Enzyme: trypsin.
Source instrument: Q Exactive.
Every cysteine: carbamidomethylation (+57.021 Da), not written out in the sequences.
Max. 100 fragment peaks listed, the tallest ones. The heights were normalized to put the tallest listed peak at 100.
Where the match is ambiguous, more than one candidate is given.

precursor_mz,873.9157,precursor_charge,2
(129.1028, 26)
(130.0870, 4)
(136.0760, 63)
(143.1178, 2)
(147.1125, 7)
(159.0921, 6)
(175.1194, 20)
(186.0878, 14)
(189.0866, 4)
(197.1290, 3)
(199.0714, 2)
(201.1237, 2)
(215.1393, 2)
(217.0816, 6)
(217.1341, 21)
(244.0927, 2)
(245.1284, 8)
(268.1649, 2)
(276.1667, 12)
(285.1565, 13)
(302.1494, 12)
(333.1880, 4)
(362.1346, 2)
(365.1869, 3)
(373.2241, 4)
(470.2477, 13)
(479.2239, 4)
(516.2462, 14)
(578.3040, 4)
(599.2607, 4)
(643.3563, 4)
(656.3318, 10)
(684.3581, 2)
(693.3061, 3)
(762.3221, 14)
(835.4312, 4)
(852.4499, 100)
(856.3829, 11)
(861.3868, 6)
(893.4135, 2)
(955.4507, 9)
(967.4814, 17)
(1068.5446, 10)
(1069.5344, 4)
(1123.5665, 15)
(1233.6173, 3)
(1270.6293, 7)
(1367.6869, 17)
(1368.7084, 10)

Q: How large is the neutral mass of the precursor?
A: 1745.817 Da; that is (m/z − 1.00728) times 2.

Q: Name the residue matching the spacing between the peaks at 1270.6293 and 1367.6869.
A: Spacing 97.0576 -> proline (P), residue mass 97.0528.

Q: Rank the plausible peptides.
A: DTYPFGVDPVWHGTR, very strong, 99%

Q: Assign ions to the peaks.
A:
- 136.0760: immonium Y
- 159.0921: immonium W
- 175.1194: y1
- 189.0866: a2
- 197.1290: int(PV)
- 199.0714: b2-H2O
- 217.0816: b2
- 217.1341: int(PF-CO)
- 245.1284: int(PF)
- 276.1667: y2
- 302.1494: int(PFG)
- 333.1880: y3
- 362.1346: b3-H2O
- 470.2477: y4
- 516.2462: int(PFGVD)
- 656.3318: y5
- 835.4312: y7-NH3
- 852.4499: y7
- 967.4814: y8
- 1123.5665: y10
- 1270.6293: y11
- 1367.6869: y12